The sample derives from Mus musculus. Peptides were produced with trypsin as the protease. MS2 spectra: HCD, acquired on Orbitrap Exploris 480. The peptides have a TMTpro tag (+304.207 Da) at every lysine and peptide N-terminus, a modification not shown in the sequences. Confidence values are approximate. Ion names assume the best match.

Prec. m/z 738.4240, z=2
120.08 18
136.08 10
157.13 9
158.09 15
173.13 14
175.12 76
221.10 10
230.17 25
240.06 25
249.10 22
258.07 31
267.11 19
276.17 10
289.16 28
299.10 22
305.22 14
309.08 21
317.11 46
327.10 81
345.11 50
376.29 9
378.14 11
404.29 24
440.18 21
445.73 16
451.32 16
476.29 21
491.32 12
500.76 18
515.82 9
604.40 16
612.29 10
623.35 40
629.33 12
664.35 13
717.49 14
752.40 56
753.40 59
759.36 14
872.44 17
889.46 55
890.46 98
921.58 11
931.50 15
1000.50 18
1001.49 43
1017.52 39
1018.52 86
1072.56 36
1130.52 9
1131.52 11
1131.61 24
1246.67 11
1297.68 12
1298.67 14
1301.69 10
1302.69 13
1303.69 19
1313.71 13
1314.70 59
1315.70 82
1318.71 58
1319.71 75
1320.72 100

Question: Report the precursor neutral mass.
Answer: Mass (neutral) 1474.833 Da, computed as (m/z − 1.00728) × 2.

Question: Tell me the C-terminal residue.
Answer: That is arginine (R).

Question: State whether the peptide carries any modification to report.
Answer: No modification to report.

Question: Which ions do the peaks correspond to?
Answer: y1 at 175.12, y2 at 289.16, y5 at 612.29, y6 at 759.36, y7 at 872.44, y9 at 1072.56, b1 at 404.29, b2 at 491.32, b3 at 604.40, b4 at 717.49, b6 at 921.58, y1-NH3 at 158.09, a1 at 376.29, imm. F at 120.08, whole tag at 305.22

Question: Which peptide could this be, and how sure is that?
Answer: {"VSILFGHENR": "near certain, 99%"}

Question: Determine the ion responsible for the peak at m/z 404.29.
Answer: The ion b1 gives the peak at m/z 404.29; it corresponds to the first residue (V), charge 1+.